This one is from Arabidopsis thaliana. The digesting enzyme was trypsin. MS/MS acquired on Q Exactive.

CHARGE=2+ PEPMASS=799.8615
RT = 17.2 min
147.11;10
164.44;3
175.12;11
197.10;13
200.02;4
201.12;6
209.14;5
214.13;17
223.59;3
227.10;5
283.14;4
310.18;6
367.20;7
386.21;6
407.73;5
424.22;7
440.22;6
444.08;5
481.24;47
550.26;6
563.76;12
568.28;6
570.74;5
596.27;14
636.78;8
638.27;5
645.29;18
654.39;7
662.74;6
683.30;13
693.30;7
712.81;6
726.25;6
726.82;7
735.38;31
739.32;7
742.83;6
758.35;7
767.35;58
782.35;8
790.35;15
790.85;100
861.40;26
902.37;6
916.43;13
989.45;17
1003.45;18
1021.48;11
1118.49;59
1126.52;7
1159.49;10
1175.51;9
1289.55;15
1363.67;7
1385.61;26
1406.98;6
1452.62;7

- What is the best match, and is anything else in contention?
  GRPEAGSFNSN(+0.98)GGGYK
Probability correct: 99%

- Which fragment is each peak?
  147.11 → y1
197.10 → b2-NH3
214.13 → b2
227.10 → int(PE)
310.18 → y2
367.20 → y3
424.22 → y4
440.22 → b4
481.24 → y5
550.26 → b6-H2O
568.28 → b6
596.27 → y6
645.29 → b14++
683.30 → y7
693.30 → y14++
726.82 → b15++
790.85 → precursor-H2O++
916.43 → b9
1003.45 → b10
1118.49 → b11
1159.49 → y12
1175.51 → b12
1289.55 → b14
1385.61 → y14
1452.62 → b15

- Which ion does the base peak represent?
  The ion observed at m/z 790.85 is precursor-H2O++. It represents the whole peptide after loss of water.